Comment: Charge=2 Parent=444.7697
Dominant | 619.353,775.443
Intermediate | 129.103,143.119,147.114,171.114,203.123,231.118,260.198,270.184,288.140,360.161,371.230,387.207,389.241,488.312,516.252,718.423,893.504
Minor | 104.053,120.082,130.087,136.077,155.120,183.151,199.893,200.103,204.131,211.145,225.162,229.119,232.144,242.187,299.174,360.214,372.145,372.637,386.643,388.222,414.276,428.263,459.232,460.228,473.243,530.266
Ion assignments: 147.11 [y_1] | 260.20 [y_2] | 389.24 [y_3] | 488.31 [y_4] | 619.35 [y_5] | 718.42 [y_6] | 775.44 [y_7] | 388.22 [y_7²⁺] | 171.11 [b_2] | 270.18 [b_3] | 129.10 [y_1-H2O] | 130.09 [y_1-NH3] | 371.23 [y_3-H2O] | 143.12 [a_2] | 242.19 [a_3] | 203.12 [internal VM-CO] | 229.12 [internal VE] | 231.12 [internal VM] | 288.14 [internal GVM] | 360.16 [internal MVE] | 387.21 [internal GVMV] | 459.23 [internal VMVE] | 473.24 [internal MVEI] | 104.05 [immonium M]
Suggested sequence: LGVMVEIK
How sure: almost certain, 99%
Modified residues: none; Monoisotopic mass: 887.5150 Da; Precursor error: +11.0 ppm; Explained intensity: 81%; Cleavages seen: 7 of 7; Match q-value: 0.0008; Protein: Elongation factor Ts (tsf, A0A4V0YQI2); Protein positions: 72-79; Measured neutral mass: 887.525 Da

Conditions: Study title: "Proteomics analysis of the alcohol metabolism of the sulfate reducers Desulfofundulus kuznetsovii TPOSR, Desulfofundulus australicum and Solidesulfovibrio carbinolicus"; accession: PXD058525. The sample: material: cells; genotype: wild type; treatment: electron donor: ethanol; dose: 20 mM; medium: sulfate basal medium with cobalt and vitamin B12; time: mid-exponential phase. Cleavage enzyme: trypsin. The measurements used Orbitrap Exploris 480 as the mass spectrometer and HCD for fragmentation.